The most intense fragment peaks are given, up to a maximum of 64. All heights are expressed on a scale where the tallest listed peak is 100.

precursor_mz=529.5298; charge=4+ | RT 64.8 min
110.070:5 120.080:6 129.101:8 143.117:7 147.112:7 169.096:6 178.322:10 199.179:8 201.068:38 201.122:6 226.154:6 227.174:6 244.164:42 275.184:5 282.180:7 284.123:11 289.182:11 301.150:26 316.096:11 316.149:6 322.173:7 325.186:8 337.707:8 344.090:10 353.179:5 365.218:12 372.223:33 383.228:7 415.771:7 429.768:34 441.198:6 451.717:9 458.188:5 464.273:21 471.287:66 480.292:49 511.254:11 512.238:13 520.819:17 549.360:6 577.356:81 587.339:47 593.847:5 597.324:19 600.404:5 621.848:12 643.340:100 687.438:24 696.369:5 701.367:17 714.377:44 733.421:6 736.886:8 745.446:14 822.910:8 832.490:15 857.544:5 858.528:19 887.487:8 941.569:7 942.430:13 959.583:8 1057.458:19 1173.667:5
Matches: {"GRHLLPALTVDC[Nethylmaleimide]AN[Deamidated]GVGAPK": 0.95}
Mass error: -2.0 ppm | Measured neutral mass: 2114.090 Da | Residues whose order the peaks leave open: G1-L4, N14-G15, G17-A18
Identified fragments: {"643.34": "y7", "577.36": "b5", "471.29": "y5", "480.29": "b9^2+", "587.34": "b11^2+", "714.38": "y8", "244.16": "y2", "429.77": "b8^2+", "372.22": "y4", "464.27": "b4", "1057.46": "y10", "597.32": "internal PALTVD", "858.53": "b8", "520.82": "b10-H2O^2+", "701.37": "b12^2+", "745.45": "b7", "942.43": "y9", "316.10": "internal DC[Nethylmaleimide]-CO", "289.18": "b5^2+", "344.09": "internal DC[Nethylmaleimide]", "129.10": "y1-H2O", "959.58": "b9", "199.18": "internal LL-CO", "822.91": "b15^2+", "736.89": "b13^2+", "337.71": "b6^2+", "325.19": "internal VGAP", "282.18": "internal LPA", "941.57": "b9-H2O", "147.11": "y1", "322.17": "y7^2+", "383.23": "internal PALT", "316.15": "internal TVD", "169.10": "internal PA", "201.12": "internal TV", "549.36": "a5", "226.15": "y2-H2O", "227.17": "internal LL", "110.07": "H immonium", "1173.67": "b11"}

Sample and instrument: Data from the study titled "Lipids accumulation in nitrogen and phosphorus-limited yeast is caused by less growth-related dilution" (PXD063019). The study's record names Yarrowia lipolytica and Rhodotorula toruloides. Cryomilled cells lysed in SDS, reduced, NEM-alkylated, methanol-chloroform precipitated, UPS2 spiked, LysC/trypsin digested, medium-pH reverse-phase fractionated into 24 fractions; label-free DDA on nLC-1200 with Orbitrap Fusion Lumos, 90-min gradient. The sample: strain: IFO0880; material: cells; method: label-free data-dependent acquisition, Orbitrap Fusion Lumos. Enzyme: trypsin. The data were collected using HCD fragmentation.